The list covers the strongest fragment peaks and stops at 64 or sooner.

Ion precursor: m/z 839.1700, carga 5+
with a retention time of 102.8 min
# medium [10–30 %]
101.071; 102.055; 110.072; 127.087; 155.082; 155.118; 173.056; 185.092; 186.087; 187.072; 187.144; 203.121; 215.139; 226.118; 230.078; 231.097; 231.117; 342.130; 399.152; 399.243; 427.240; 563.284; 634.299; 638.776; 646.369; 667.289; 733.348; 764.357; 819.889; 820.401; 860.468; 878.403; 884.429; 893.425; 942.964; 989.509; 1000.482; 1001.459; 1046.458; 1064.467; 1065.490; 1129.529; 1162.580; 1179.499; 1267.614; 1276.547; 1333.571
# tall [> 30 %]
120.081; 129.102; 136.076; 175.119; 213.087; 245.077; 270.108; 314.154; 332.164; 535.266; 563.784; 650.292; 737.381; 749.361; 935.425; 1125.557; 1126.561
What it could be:
1) FRKVDVDEYDENKFVDEEDGGDGQAGPDEGEVDSC(+57.02)LR isolated at M+1	90%
Modifications: carbamidomethylation on C35; Formula: C174H260N48O71S; Theoretical neutral mass: 4189.7931 Da; From protein: Actin-related protein 2/3 complex subunit 5 (ARPC5, O15511); Protein positions: 11-47; Organism: Homo sapiens
Explained peaks:
- 650.29: y5
- 935.43: y8
- 535.27: y4
- 749.36: y6
- 213.09: int. PD
- 120.08: imm(F)
- 175.12: y1
- 270.11: int. GPD
- 136.08: imm(Y)
- 245.08: int. DE
- 878.40: y7
- 942.96: b15(2+)
- 342.13: int. PDE
- 638.78: y11(2+)
- 102.06: imm(E)
- 1064.47: y9
- 1276.55: y11
- 646.37: b5
- 101.07: imm(Q)
- 399.15: int. GPDE
- 634.30: b10(2+)
- 860.47: b7
- 1179.50: y10
- 893.43: b14(2+)
- 155.08: int. GP
- 127.09: int. GP-28
- 186.09: int. GQ
- 173.06: int. DG
- 230.08: int. DGG
- 185.09: int. PD-28
- 1000.48: b16(2+)
- 989.51: b8
- 1333.57: y12
- 667.29: y12(2+)
- 1046.46: y9-18
- 884.43: b14-18(2+)
- 187.07: int. EG
- 819.89: b13(2+)
- 226.12: int. AGP
- 1129.53: b18(2+)

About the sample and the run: The analysed material came from Homo sapiens. Sample details: material: peripheral blood mononuclear cells; treatment: untreated control; extract: nuclear proteins; method: Q Exactive LC-MS/MS. Digestion of the proteins employed trypsin. Frag. method: HCD.